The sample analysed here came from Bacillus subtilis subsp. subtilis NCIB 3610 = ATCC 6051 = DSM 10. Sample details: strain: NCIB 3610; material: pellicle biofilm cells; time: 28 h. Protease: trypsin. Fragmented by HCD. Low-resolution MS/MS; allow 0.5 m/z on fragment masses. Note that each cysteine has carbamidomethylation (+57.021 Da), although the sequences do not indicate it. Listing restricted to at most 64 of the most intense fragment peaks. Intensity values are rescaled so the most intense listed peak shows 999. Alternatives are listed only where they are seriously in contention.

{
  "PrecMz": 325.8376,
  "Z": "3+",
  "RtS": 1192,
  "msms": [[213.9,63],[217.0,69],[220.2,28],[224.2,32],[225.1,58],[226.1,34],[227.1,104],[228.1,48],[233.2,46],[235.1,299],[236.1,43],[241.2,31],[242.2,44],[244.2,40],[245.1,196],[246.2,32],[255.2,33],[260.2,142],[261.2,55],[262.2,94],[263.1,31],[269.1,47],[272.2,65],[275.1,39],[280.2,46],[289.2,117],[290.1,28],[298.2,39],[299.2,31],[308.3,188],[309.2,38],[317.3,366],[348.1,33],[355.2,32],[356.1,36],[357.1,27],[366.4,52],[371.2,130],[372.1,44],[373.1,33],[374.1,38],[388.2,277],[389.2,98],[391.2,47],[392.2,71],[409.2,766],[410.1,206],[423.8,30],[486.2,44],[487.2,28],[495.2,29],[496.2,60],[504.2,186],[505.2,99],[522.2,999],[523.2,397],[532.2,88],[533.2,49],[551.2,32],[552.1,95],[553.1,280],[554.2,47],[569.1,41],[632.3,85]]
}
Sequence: EDVKDELK 99%
Modified residues: none
Theoretical neutral mass: 974.4920 Da
Mass error: -1.1 ppm
Bond coverage: 5 of 7
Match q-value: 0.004
Organism: Bacillus subtilis
Precursor neutral mass: 974.491 Da
Residues the ladder does not order: E1-D2, L7-K8
Identified fragments: [(260.2, "y2"), (389.2, "y3"), (504.2, "y4"), (632.3, "y5"), (245.1, "b2"), (227.1, "b2-H2O"), (217.0, "a2")]